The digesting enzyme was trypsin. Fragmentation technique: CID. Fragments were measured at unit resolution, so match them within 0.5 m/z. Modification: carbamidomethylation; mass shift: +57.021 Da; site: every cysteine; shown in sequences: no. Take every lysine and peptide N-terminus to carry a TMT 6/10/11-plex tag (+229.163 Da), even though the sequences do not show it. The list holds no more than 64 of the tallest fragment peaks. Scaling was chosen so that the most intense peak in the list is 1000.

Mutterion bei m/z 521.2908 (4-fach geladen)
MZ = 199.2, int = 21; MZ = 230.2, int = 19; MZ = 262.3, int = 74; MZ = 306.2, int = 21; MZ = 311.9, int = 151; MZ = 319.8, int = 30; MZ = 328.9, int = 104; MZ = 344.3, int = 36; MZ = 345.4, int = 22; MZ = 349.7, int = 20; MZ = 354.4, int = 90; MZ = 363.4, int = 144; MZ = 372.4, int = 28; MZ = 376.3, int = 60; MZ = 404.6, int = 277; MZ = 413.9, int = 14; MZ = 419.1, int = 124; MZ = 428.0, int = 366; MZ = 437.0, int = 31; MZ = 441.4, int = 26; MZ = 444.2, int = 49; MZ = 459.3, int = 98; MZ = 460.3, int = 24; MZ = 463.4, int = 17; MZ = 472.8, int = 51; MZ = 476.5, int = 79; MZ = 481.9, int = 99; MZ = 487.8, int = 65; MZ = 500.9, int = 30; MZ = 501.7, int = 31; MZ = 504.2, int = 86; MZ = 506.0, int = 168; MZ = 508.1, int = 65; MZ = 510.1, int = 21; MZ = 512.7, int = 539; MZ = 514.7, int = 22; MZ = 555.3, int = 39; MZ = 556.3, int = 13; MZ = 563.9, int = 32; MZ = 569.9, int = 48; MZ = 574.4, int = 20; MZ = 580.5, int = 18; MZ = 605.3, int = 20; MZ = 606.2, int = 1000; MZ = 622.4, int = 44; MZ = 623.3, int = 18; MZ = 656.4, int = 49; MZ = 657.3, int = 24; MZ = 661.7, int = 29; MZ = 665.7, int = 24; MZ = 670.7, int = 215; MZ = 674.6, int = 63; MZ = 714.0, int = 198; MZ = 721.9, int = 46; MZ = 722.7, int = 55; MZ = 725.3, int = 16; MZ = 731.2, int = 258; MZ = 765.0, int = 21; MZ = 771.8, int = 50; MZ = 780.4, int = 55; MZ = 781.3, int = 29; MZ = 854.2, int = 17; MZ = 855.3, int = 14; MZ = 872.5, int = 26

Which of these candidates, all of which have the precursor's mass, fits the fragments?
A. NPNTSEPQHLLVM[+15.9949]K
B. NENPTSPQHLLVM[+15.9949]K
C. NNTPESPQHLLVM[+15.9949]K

A, which is NPNTSEPQHLLVM[+15.9949]K. Matching b and y ions: 21 for A, 15 for B and 17 for C.

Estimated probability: 99%
Peaks accounted for:
y3 2+	311.9
b4 2+	328.9
b1	344.3
y1	376.3
y8 3+	404.6
b3	555.3
b3 isotope	556.3
y8 2+	606.2
y3	622.4
y3 isotope	623.3
b4	656.4
b4 isotope	657.3
y9 2+	670.7
b10 2+	674.6
y10 2+	714.0
b11 2+	731.2
b6	872.5